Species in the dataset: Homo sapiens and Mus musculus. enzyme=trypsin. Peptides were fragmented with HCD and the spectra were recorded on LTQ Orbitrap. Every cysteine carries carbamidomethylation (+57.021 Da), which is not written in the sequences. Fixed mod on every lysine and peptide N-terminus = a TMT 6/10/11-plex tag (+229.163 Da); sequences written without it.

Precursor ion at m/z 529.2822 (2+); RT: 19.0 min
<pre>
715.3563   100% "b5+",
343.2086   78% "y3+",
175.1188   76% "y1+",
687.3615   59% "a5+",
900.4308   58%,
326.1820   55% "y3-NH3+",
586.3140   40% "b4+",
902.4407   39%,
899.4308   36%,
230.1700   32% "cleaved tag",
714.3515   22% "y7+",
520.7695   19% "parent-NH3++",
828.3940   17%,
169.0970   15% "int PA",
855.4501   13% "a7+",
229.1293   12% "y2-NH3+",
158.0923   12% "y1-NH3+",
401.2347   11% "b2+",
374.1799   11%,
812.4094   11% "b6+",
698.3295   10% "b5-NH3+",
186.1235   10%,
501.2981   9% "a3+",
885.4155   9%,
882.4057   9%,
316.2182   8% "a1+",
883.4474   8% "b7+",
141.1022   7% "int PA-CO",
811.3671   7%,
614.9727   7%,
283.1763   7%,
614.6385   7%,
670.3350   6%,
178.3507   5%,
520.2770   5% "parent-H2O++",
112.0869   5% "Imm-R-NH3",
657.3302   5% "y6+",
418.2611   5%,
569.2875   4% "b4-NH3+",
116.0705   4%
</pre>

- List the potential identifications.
  NGQGEPAR
Reliability: 99%
Also possible: none close

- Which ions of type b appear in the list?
  b2, b4, b5, b6 and b7.

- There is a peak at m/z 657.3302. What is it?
  mz=657.3302; ion=y6+; description=the last 6 residues (QGEPAR), charge 1+

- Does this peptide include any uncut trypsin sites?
  Zero.